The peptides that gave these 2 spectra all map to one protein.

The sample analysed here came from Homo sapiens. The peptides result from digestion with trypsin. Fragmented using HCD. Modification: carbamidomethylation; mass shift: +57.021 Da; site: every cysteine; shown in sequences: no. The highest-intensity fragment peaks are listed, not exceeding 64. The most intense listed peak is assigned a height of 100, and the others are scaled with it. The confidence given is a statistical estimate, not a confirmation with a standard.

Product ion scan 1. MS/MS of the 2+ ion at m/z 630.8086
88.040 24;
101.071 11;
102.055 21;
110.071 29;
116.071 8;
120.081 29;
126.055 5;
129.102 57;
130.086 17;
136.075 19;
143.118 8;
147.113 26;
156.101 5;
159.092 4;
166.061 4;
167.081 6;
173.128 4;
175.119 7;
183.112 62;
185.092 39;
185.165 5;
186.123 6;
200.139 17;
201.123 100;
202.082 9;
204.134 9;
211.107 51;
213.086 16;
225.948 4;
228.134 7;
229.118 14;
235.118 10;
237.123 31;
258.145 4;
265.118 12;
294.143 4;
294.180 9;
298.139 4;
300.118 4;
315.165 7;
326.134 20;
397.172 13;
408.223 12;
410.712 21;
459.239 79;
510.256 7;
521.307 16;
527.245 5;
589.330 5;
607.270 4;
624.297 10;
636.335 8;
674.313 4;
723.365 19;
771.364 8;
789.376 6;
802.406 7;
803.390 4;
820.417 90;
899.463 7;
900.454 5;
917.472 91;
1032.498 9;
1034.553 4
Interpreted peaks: y1 +K (147.113) | y2 +F (294.180) | y3 +N (408.223) | y4 +L (521.307) | y5 +D (636.335) | y6 +S (723.365) | y7 +P (820.417) | y7 2+ (410.712) | y8 +P (917.472) | y8 2+ (459.239) | y9 +D (1032.498) | b2 +EV (229.118) | y1-H2O (129.102) | y1-NH3 (130.086) | y7-H2O (802.406) | y7-NH3 (803.390) | y8-H2O (899.463) | b2-H2O (211.107) | b3-H2O (326.134) | b6-H2O (607.270) | a1 (102.055) | a2 (201.123) | internal PS-H2O (167.081) | internal PS (185.092) | internal LN-CO (200.139) | internal DP (213.086) | internal LN (228.134) | internal PSD (300.118) | internal DPPS (397.172) | internal PPSDL (510.256) | internal PSDLN (527.245) | internal PPSDLN (624.297) | internal PSDLNF (674.313) | immonium D (88.040) | immonium F (120.081)
Plausible peptides:
- EVDPPSDLNFK (confidence 0.99)

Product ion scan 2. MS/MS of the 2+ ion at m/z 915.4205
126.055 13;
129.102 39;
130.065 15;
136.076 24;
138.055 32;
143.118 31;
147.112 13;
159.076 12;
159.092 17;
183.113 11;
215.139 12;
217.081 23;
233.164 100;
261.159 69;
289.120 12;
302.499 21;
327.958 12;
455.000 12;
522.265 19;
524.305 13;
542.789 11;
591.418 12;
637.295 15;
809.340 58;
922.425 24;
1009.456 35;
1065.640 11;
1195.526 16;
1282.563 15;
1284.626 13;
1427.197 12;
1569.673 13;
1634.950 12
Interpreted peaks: y1 +K (147.112) | y4 +NFN (522.265) | y5 +D (637.295) | y7 +GD (809.340) | y8 +I (922.425) | y9 +S (1009.456) | y10 +W (1195.526) | y11 +S (1282.563) | b2 +FL (261.159) | b14 (1569.673) | y1-H2O (129.102) | a2 (233.164) | internal AS (159.076) | internal LT (215.139) | internal TD (217.081) | immonium W (159.092)
Plausible peptides:
- FLTDASWSIGDDNFNK (confidence 0.99)

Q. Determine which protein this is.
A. Collagen alpha-1(XII) chain (COL12A1, Q99715).